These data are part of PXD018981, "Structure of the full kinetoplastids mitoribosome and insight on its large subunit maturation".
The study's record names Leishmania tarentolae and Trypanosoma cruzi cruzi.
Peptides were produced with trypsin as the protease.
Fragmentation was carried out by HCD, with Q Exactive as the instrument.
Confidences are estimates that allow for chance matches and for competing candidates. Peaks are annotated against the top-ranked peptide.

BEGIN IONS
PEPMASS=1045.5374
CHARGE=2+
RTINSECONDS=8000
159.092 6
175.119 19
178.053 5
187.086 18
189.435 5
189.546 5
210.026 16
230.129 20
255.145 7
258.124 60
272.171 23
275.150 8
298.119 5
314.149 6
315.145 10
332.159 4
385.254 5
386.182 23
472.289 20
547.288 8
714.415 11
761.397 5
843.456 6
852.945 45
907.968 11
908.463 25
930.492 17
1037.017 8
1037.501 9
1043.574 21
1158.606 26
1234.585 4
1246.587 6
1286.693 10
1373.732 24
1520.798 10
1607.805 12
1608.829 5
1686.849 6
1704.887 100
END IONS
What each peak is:
175.119,y(1) +R
272.171,y(2) +P
385.254,y(3) +L
472.289,y(4) +S
714.415,y(6) +LE
843.456,y(7) +E
930.492,y(8) +S
1043.574,y(9) +L
1158.606,y(10) +D
1286.693,y(11) +K
1373.732,y(12) +S
1520.798,y(13) +F
1704.887,y(15) +PS
852.945,y(15)(2+)
258.124,b(2) +AW
386.182,b(3) +Q
255.145,y(2)-NH3
1686.849,y(15)-H2O
907.968,y(16)-H2O(2+)
908.463,y(16)-NH3(2+)
230.129,a(2)
1037.017,precursor-NH3(2+)
314.149,int PSF-H2O
315.145,int WQ
332.159,int PSF
547.288,int PSFSK
159.092,W immonium
Interpretation: AWQPSFSKDLSELESLPR, probability 0.90
PTMs: none; Elemental formula: C94H144N24O30; Calculated monoisotopic mass: 2089.0480 Da; Precursor error: +5.8 ppm; Explained intensity: 84%; Bonds covered: 14 of 17; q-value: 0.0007; Observed mass: 2089.060 Da; Stretches of unproven order: A1-W2, P4-S5, L13-E14